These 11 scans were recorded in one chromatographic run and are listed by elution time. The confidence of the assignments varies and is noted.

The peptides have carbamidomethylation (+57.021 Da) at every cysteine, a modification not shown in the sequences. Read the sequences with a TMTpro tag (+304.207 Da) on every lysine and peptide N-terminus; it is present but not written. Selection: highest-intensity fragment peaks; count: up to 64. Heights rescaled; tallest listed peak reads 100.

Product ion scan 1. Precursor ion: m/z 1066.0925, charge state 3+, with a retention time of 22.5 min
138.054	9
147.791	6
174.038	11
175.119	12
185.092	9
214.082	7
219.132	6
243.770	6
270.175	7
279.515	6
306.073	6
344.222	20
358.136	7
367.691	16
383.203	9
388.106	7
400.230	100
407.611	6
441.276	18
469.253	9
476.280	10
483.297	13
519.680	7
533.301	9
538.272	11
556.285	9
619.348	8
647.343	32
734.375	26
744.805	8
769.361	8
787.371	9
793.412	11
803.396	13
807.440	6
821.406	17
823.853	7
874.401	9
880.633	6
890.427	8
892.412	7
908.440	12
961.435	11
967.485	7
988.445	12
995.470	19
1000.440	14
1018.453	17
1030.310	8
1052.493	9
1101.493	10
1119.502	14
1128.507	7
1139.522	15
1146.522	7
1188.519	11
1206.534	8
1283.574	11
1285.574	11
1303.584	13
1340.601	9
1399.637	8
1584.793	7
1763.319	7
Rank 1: GGGGNSSSSGSGSGSGSGS(ph)PSTGSSGSSS(ph)SPGAR
Confidence in the match: uncertain
Could also be: GGGGNSSSSGSGSGSGS(ph)GSPSTGSSGSSS(ph)SPGAR (outside chance); GGGGNSSSSGSGSGS(ph)GSGSPSTGSSGSSS(ph)SPGAR (outside chance); GGGGNSSSSGSGSGSGSGS(ph)PSTGSSGSS(ph)SSPGAR (outside chance)
Peak labels for the leading candidate:
175.119 → y1
185.092 → internal PS
383.203 → y4-17
400.230 → y4
469.253 → y5-18
476.280 → b3
533.301 → b4
556.285 → y6-98
619.348 → a5
647.343 → b5
734.375 → b6
787.371 → y9-98
793.412 → a7
803.396 → b7-18
821.406 → b7
874.401 → y10-98
890.427 → b8-18
908.440 → b8
961.435 → y11-98
995.470 → b9
1018.453 → y12-98
1052.493 → b10
1119.502 → y13-98
1139.522 → b11
1206.534 → y14-98
1283.574 → b13
1303.584 → y15-98
1340.601 → b14

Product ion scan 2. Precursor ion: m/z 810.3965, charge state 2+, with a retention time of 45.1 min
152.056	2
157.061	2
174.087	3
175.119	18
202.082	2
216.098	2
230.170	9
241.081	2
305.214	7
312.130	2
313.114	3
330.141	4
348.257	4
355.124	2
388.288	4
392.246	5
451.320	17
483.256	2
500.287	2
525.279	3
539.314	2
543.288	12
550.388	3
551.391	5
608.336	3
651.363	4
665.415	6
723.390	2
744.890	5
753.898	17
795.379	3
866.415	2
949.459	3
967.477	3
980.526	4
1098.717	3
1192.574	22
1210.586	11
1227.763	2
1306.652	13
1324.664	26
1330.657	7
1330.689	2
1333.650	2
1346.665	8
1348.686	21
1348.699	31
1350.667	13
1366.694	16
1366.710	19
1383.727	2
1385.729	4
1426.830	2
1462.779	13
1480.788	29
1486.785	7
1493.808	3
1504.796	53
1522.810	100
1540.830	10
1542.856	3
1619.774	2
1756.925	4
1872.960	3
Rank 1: SFS(ph)SQRPGVDR
Confidence in the match: uncertain
Could also be: SFSS(ph)QRPGVDR (outside chance)
Peak labels for the leading candidate:
175.119 → y1
305.214 → cleaved tag
392.246 → b1
525.279 → y5-18
539.314 → b2
543.288 → y5
608.336 → b3-98
1330.657 → b9
1619.774 → precursor

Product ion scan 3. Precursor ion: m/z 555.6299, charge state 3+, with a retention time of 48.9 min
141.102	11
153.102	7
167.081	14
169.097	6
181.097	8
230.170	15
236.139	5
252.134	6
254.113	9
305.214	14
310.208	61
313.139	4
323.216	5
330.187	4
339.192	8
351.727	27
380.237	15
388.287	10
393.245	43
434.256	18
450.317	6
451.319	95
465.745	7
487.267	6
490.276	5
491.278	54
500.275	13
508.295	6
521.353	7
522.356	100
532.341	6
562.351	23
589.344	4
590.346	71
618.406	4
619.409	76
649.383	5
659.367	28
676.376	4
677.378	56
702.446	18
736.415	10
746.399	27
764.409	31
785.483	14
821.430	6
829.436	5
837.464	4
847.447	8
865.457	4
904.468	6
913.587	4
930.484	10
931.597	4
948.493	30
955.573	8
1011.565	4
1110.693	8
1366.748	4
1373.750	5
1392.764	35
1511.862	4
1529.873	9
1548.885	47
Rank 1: EGVSSTT(ph)PAK
Confidence in the match: secure
Precursor error: -0.0 ppm | Matched intensity: 66%
Peak labels:
141.102 → internal PA-28
169.097 → internal PA
305.214 → cleaved tag
310.208 → y3^2
351.727 → y4-98^2
434.256 → b1
451.319 → y1
491.278 → b2
522.356 → y2
562.351 → a3
590.346 → b3
619.409 → y3
649.383 → a4
659.367 → b4-18
677.378 → b4
702.446 → y4-98
736.415 → a5
746.399 → b5-18
764.409 → b5
837.464 → a6
847.447 → b6-18
865.457 → b6
948.493 → b7-98

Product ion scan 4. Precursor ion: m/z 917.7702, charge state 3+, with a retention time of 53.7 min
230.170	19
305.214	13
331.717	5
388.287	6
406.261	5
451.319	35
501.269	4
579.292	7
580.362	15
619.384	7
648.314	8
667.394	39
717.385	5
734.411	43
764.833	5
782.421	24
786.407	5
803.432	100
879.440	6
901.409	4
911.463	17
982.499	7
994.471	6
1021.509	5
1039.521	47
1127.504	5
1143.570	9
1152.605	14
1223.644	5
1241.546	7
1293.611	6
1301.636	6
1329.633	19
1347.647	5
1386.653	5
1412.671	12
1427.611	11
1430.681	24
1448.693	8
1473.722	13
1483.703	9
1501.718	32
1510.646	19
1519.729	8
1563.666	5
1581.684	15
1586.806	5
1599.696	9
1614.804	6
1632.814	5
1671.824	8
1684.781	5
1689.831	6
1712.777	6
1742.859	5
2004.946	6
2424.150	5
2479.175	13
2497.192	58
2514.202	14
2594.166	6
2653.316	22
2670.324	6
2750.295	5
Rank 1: TGRDS(ph)PENGETAIGAEDSEK
Confidence in the match: secure
Precursor error: -0.2 ppm | Matched intensity: 66%
Peak labels:
305.214 → cleaved tag
406.261 → b1
451.319 → y1
580.362 → y2
619.384 → b3
667.394 → y3
717.385 → b4-17
734.411 → b4
764.833 → b11^2
782.421 → y4
803.432 → b5-98
901.409 → b5
911.463 → y5
982.499 → y6
1021.509 → y7-18
1039.521 → y7
1127.504 → b7
1143.570 → b8-98
1152.605 → y8
1223.644 → y9
1241.546 → b8
1329.633 → b10-98
1427.611 → b10
1430.681 → b11-98
1501.718 → b12-98
1510.646 → b11-18
1581.684 → b12-18
1599.696 → b12
1614.804 → b13-98
1671.824 → b14-98
1684.781 → a13
1712.777 → b13
1742.859 → b15-98

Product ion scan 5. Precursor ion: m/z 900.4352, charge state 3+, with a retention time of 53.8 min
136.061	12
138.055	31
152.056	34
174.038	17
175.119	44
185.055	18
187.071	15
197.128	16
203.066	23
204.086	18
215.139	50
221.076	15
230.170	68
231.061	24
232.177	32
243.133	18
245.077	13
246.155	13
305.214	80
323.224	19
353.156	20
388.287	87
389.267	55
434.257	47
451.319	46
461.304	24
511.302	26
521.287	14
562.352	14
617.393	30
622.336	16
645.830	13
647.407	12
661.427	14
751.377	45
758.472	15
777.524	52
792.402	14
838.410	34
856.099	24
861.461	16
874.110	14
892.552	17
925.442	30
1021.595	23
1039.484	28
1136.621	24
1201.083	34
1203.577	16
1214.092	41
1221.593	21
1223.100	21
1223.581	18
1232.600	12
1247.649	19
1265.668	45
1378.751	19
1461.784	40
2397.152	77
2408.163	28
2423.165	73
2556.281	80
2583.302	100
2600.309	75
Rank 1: ESTESSNTT(ph)IEDEDVKAR
Confidence in the match: probable
Could also be: ESTESSNT(ph)TIEDEDVKAR (outside chance)
Precursor error: +0.2 ppm | Matched intensity: 36%
Peak labels for the leading candidate:
175.119 → y1
246.155 → y2
305.214 → cleaved tag
389.267 → y4^2
434.257 → b1
511.302 → y6^2
521.287 → b2
622.336 → b3
647.407 → internal DVK
661.427 → y3-17
751.377 → b4
777.524 → y4
838.410 → b5
892.552 → y5
925.442 → b6
1021.595 → y6
1039.484 → b7
1136.621 → y7
1214.092 → b17-98^2
1247.649 → y8-18
1265.668 → y8
1378.751 → y9
1461.784 → y10-98

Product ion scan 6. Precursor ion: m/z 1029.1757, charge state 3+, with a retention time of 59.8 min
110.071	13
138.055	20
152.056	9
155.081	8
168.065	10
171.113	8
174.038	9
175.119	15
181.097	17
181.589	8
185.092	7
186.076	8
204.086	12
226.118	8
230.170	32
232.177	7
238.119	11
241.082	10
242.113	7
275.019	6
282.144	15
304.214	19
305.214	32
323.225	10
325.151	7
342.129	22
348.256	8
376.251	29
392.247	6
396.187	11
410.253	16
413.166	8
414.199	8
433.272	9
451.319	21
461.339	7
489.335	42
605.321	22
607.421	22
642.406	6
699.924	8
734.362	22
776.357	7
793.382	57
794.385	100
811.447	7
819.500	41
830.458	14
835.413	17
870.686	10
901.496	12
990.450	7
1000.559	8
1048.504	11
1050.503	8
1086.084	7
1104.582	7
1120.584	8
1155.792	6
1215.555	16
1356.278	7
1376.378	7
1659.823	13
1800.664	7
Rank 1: QGDETPS(ph)TNNGSDDEKTGLK
Confidence in the match: uncertain
Could also be: QGDETPST(ph)NNGSDDEKTGLK (outside chance); QGDETPSTNNGS(ph)DDEKTGLK (outside chance); QGDET(ph)PSTNNGSDDEKTGLK (outside chance)
Peak labels for the leading candidate:
305.214 → cleaved tag
433.272 → b1
451.319 → y1
605.321 → b3
642.406 → y6^2
699.924 → y7^2
734.362 → b4
835.413 → b5

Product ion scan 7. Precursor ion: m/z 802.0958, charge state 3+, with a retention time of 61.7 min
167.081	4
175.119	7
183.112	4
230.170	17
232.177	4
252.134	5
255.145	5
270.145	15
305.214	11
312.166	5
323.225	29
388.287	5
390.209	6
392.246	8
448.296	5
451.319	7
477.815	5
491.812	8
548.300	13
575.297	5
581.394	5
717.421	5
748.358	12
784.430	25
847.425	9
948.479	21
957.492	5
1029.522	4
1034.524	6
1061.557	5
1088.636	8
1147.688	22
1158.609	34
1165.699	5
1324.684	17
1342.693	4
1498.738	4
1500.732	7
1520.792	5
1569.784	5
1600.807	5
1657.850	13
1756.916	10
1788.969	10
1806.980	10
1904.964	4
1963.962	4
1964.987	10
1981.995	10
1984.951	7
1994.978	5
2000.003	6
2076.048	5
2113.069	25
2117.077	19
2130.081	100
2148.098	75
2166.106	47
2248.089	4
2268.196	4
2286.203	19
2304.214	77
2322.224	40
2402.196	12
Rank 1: KASSPS(ph)PLTVGTAESQR
Confidence in the match: favoured
Could also be: KASS(ph)PSPLTVGTAESQR (outside chance)
Peak labels for the leading candidate:
175.119 → y1
305.214 → cleaved tag
390.209 → y3
448.296 → b3^2
491.812 → b4^2
748.358 → y7
847.425 → y8
948.479 → y9
1061.557 → y10
1158.609 → y11
1324.684 → y13-98
1498.738 → y15-98
1569.784 → y16-98

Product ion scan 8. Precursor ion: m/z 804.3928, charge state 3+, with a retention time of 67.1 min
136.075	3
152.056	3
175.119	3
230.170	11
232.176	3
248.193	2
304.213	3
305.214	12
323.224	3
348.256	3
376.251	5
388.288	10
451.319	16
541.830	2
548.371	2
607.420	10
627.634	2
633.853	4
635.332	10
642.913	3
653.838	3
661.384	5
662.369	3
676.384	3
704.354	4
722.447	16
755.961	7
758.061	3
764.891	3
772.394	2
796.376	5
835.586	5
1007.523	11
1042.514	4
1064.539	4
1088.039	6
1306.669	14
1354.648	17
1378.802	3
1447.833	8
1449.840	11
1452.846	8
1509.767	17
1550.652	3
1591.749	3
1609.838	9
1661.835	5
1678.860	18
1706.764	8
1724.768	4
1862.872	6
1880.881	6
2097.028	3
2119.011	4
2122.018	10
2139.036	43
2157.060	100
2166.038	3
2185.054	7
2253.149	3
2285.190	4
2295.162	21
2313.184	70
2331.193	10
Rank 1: AGSDS(ph)FRPGEWDDRK
Confidence in the match: secure
Precursor error: +0.1 ppm | Matched intensity: 26%
Peak labels:
304.213 → y2^2
305.214 → cleaved tag
348.256 → a1
376.251 → b1
451.319 → y1
607.420 → y2
635.332 → b4
653.838 → y8^2
704.354 → b5-98
722.447 → y3
796.376 → b12-98^2
1007.523 → b7-98
1306.669 → y8
1591.749 → b12-98
1609.838 → y10
1678.860 → y11-98
1706.764 → b13-98
1862.872 → b14-98

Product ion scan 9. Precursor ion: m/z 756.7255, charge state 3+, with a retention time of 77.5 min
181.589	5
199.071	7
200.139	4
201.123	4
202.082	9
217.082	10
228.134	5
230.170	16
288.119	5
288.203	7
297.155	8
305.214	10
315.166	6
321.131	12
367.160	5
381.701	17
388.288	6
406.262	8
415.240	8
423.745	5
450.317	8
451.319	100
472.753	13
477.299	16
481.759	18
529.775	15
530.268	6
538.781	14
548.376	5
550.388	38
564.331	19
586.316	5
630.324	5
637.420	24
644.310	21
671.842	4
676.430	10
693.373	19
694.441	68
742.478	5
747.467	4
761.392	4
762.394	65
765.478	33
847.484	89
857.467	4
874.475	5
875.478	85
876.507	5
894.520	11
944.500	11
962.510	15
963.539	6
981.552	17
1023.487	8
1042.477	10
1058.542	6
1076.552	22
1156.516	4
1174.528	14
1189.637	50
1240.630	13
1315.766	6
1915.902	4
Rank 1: TASES(ph)ISNLSEAGSVK
Confidence in the match: secure
Precursor error: +0.2 ppm | Matched intensity: 67%
Peak labels:
199.071 → internal SE-18
200.139 → internal NL-28
201.123 → internal IS
202.082 → internal SN
217.082 → internal SE
228.134 → internal NL
288.119 → internal ASE
297.155 → internal ISN-18
305.214 → cleaved tag
315.166 → internal ISN
406.262 → b1
451.319 → y1
477.299 → b2
550.388 → y2
564.331 → b3
637.420 → y3
676.430 → y4-18
693.373 → b4
694.441 → y4
747.467 → y5-18
762.394 → b5-98
765.478 → y5
875.478 → b6-98
876.507 → y6-18
894.520 → y6
962.510 → b7-98
963.539 → y7-18
981.552 → y7
1042.477 → b7-18
1076.552 → b8-98
1156.516 → b8-18
1174.528 → b8
1189.637 → b9-98

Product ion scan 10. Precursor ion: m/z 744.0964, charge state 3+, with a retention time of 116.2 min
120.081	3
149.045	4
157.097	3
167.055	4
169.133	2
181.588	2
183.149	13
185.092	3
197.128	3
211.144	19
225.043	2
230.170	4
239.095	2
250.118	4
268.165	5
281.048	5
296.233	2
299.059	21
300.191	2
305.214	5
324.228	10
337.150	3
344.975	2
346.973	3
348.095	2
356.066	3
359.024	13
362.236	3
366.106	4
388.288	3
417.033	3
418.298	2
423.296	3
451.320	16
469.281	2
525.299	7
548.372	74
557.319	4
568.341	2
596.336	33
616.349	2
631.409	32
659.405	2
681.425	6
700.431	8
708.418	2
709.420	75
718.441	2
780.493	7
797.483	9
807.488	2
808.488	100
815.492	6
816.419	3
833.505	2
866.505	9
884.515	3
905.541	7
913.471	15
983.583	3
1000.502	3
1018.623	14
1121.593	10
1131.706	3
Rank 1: GYALVPIIVSPST(ph)PK
Confidence in the match: probable
Could also be: GYALVPIIVSPS(ph)TPK (outside chance)
Precursor error: +0.1 ppm | Matched intensity: 76%
Peak labels for the leading candidate:
157.097 → internal SP-28
169.133 → internal VP-28
183.149 → internal PI-28
185.092 → internal SP
197.128 → internal VP
211.144 → internal PI
300.191 → internal IVS
305.214 → cleaved tag
324.228 → internal PII
348.095 → internal PST(ph)-18
362.236 → b1
366.106 → internal PST(ph)
423.296 → internal LVPI
451.320 → y1
525.299 → b2
548.372 → y2
568.341 → a3
596.336 → b3
631.409 → y3-98
681.425 → a4
709.420 → b4
718.441 → y4-98
780.493 → a5
808.488 → b5
815.492 → y5-98
816.419 → y4
905.541 → b6
913.471 → y5
1000.502 → y6
1018.623 → b7
1131.706 → b8

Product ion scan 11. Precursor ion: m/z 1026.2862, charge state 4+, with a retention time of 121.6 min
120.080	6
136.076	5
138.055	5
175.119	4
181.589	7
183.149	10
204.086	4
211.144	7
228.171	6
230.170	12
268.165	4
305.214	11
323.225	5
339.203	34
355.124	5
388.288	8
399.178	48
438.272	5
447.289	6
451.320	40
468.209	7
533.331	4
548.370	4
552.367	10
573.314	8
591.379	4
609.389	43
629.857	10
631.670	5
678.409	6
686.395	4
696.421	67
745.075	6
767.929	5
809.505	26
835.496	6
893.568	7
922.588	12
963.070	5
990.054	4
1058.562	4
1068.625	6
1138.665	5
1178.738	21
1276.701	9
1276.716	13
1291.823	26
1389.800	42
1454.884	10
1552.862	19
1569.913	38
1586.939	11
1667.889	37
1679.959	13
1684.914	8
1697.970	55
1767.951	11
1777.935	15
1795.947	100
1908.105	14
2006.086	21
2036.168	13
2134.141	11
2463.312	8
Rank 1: SKS(ph)ATLLYDQPLQVFTAAS(ph)SSSELLSGTK
Confidence in the match: outside chance
Could also be: SKS(ph)ATLLYDQPLQVFTAASS(ph)SSELLSGTK (outside chance); SKS(ph)ATLLYDQPLQVFTAASSS(ph)SELLSGTK (outside chance); SKS(ph)ATLLYDQPLQVFT(ph)AASSSSELLSGTK (outside chance)
Peak labels for the leading candidate:
120.080 → immonium F
136.076 → immonium Y
183.149 → internal PL-28
211.144 → internal PL
305.214 → cleaved tag
339.203 → internal QPL
438.272 → internal PLQV
447.289 → b3-98^2
451.320 → y1
533.331 → b5-98^2
552.367 → y2
573.314 → b5-18^2
591.379 → y3-18
609.389 → y3
629.857 → b6-18^2
678.409 → y4-18
686.395 → b7-18^2
696.421 → y4
767.929 → b8-18^2
809.505 → y5
893.568 → b3-98
922.588 → y6
1058.562 → b13-18^2
1138.665 → y8
1178.738 → b6-98
1276.716 → b6
1291.823 → b7-98
1389.800 → b7
1454.884 → b8-98
1552.862 → b8
1569.913 → b9-98
1667.889 → b9
1697.970 → b10-98
1767.951 → a10
1777.935 → b10-18
1795.947 → b10
1908.105 → b12-98
2006.086 → b12
2036.168 → b13-98
2134.141 → b13
2463.312 → b16-18

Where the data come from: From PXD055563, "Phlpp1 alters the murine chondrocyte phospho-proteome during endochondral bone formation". Sample organism: Mus musculus. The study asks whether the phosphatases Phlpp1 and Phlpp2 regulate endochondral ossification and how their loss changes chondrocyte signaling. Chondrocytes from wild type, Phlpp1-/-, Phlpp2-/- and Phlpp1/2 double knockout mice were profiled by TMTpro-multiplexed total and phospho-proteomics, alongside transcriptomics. Conditions of this sample: material: chondrocytes; extract: phosphopeptide enriched (Fe-NTA); fraction: 04. The sample was digested using trypsin. Instrument = Orbitrap Fusion Lumos.